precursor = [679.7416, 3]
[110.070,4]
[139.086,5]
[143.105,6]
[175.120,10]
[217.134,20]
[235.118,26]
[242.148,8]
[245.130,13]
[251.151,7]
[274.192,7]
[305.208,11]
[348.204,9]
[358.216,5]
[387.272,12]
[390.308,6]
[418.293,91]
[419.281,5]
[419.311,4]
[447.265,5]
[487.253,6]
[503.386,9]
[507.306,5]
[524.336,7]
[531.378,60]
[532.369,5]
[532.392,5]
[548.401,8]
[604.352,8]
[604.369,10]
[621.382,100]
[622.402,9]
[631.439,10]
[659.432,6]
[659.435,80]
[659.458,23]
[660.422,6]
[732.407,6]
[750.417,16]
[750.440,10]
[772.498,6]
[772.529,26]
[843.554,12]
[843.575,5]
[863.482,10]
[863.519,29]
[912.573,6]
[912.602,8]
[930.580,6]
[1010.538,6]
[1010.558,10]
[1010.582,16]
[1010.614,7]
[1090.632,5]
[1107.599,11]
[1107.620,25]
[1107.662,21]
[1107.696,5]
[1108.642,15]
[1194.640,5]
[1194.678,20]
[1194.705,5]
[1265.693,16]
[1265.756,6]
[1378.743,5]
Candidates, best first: {"[iTRAQ8plex]-LLQIASPFLEPHLVR": "high"}
Elemental formula: C89[13C]7H157N24[15N]O23; Monoisotopic mass: 2036.2089 Da; Mass error: -2.9 ppm; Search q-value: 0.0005; Source protein: Nucleoporin 155 (NUP155, A0ABI7ZY25); Location: 1052-1066; Measured neutral mass: 2036.203 Da; Residues the ladder does not order: none
Annotated peaks:
- y5, 621.382
- b1, 418.293
- b3, 659.435
- b2, 531.378
- y7, 863.519
- b4, 772.529
- internal-PH, 235.118
- y9, 1107.620
- y10, 1194.678
- internal-PF-CO, 217.134
- y6, 750.417
- y8, 1010.582
- y11, 1265.693
- internal-PF, 245.130
- b5, 843.554
- y3, 387.272
- a3, 631.439
- y1, 175.120
- internal-PHL, 348.204
- a2, 503.386
- internal-LQ, 242.148
- y5-NH3, 604.352
- b7-NH3, 1010.614
- y4, 524.336
- internal-HL, 251.151
- y2, 274.192
- a1, 390.308
- b6-H2O, 912.573
- internal-PFLE, 487.253
- y6-H2O, 732.407
- b6, 930.580
- y4-NH3, 507.306
- imm H, 110.070

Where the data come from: The sample material stems from Felis catus. Conditions of this sample: time: 7 days post-infection. Digestion enzyme: trypsin. Acquisition instrument: TripleTOF 5600.